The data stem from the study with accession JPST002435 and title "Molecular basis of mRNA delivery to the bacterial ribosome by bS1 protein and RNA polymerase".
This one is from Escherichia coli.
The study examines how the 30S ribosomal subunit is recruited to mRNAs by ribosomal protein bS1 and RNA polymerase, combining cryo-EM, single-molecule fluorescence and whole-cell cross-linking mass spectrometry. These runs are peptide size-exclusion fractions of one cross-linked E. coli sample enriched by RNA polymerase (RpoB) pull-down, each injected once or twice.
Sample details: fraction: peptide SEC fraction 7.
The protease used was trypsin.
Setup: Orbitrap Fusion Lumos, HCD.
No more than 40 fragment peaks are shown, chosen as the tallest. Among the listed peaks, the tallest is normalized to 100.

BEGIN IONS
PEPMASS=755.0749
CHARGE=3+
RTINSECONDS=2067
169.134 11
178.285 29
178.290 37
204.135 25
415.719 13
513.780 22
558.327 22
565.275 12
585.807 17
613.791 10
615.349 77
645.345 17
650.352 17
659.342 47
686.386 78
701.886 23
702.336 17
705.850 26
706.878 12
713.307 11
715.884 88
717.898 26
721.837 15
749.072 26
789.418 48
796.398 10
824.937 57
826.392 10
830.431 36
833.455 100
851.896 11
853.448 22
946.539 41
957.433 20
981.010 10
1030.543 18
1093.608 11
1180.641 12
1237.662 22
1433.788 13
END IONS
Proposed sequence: AGLGHEHKPVGSFLFAGPTGVGK
Certainty: 0.99
Mods: none; Formula: C104H159N29O28; Precursor error: +5.3 ppm; Share of listed intensity explained: 75%; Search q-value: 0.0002
Ions assigned: 204.14 [y2], 558.33 [y6], 615.35 [y7], 686.39 [y8], 833.46 [y9], 946.54 [y10], 1093.61 [y11], 1180.64 [y12], 1237.66 [y13], 1433.79 [y15], 565.28 [b6], 702.34 [b7], 830.43 [b8], 415.72 [b8++], 513.78 [b10++], 585.81 [b12++], 659.34 [b13++], 715.88 [b14++], 789.42 [b15++], 824.94 [b16++], 853.45 [b17++], 981.01 [b20++], 1030.54 [b21++], 706.88 [b14-H2O++], 749.07 [prec-H2O+++]